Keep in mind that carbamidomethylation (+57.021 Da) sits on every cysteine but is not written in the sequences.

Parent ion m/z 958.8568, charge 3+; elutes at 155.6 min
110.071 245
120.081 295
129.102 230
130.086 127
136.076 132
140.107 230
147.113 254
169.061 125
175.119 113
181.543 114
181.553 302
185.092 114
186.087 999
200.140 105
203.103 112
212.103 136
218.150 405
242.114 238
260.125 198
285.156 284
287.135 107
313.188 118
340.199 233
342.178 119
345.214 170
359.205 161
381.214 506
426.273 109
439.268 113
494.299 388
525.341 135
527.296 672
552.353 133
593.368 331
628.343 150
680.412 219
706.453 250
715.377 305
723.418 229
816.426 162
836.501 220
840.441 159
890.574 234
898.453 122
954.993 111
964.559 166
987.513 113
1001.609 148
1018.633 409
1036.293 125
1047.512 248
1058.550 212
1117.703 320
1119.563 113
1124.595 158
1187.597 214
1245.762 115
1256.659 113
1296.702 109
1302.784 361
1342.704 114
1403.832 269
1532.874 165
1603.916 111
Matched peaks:
y1+ +K	147.113
y2+ +A	218.150
y3+ +Y	381.214
y4+ +L	494.299
y5+ +V	593.368
y6+ +I	706.453
y7+ +K[Propionyl]	890.574
y8+ +Q	1018.633
y9+ +V	1117.703
y10+ +Q	1245.762
y11+ +G	1302.784
y12+ +T	1403.832
y13+ +E	1532.874
y14+ +A	1603.916
b2+ +AN	186.087
b3+ +V	285.156
b7+	723.418
b8+ +I	836.501
b9+ +Q	964.559
b10+ +C	1124.595
b12+ +FA	1342.704
y1-H2O+	129.102
y1-NH3+	130.086
y2-H2O+	200.140
y6-NH3++	345.214
y8-NH3+	1001.609
b2-NH3+	169.061
int PN	212.103
int TGQ	287.135
int QK[Propionyl]	313.188
int PNK	340.199
int QK[Propionyl]I	426.273
int VPNK	439.268
int VQK[Propionyl]I	525.341
int PNKVI	552.353
int PNKVIQ	680.412
F immonium	120.081
Y immonium	136.076
Top hit: ANVPNKVIQCFAETGQVQK[Propionyl]IVLYAK
Reliability: probable
Also possible: -
Modified residues: propionylation on K19
Elemental formula: C130H212N34O37S
Theoretical neutral mass: 2873.5473 Da
Error: +0.4 ppm
Matched intensity: 65%
Bond coverage: 20 of 24
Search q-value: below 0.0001
From protein: Clathrin heavy chain 1 (CLTC, Q00610)
Protein positions: 482-506
Species: Homo sapiens
Measured neutral mass: 2873.549 Da

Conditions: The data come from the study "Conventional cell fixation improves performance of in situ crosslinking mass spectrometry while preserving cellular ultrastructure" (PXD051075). Organisms in this study: Escherichia coli and Homo sapiens. Recorded for this sample: strain: A549; material: cells; treatment: no fixation; dose: 1 mM labeling reagent; time: 30 min labeling; medium: Ham's F-12K with 10% FBS. Protein cleavage by trypsin. These are HCD spectra acquired on Orbitrap Eclipse.